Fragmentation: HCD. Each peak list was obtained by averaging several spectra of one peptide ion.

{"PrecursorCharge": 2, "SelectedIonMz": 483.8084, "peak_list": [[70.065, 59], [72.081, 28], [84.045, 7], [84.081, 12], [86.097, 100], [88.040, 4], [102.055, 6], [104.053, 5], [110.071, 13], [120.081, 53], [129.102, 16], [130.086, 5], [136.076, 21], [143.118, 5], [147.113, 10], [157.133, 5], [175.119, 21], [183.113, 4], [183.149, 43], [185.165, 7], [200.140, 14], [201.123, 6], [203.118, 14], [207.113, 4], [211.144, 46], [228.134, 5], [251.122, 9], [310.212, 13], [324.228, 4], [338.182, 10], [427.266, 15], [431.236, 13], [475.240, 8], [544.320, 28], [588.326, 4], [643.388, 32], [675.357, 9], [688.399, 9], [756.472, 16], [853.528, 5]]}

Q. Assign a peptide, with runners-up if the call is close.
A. IPLVIANAR, 0.99

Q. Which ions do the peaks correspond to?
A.
* 175.119 = y1
* 431.236 = y4
* 544.320 = y5
* 643.388 = y6
* 756.472 = y7
* 853.528 = y8
* 427.266 = y8^2+
* 211.144 = b2
* 324.228 = b3
* 183.149 = a2
* 310.212 = internal-PLV
* 70.065 = Imm-P
* 72.081 = Imm-V
* 86.097 = Imm-L/I